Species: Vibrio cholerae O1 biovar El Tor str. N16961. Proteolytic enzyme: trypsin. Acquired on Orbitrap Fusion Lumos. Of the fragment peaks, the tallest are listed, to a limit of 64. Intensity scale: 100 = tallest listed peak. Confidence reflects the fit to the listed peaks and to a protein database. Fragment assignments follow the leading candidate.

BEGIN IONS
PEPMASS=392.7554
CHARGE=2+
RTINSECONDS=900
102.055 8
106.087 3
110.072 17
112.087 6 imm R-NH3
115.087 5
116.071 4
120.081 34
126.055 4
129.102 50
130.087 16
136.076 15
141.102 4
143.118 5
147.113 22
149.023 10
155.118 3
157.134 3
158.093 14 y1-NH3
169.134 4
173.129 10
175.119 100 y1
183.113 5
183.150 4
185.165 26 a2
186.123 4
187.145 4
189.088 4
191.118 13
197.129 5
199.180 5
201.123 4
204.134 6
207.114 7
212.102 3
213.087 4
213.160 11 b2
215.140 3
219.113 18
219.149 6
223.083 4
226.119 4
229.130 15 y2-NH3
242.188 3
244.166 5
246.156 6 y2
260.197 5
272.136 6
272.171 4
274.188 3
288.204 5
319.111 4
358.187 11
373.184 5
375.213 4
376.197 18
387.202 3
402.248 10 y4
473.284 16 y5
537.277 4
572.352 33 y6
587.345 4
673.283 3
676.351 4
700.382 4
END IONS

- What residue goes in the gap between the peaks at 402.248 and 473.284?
  Observed 71.036, residue mass 71.037, matched to alanine (A).

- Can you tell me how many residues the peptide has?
  8 residues.

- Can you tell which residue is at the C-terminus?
  R, that is, arginine.

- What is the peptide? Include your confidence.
  LVVAGVAR [fairly confident]

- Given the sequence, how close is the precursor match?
  From the calculated m/z, 392.7556, an error of -0.5 ppm follows.

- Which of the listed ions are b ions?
  b2.

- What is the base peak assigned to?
  m/z 175.119, ion y1, the last residue (R), charge 1+.

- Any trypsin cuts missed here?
  It has none.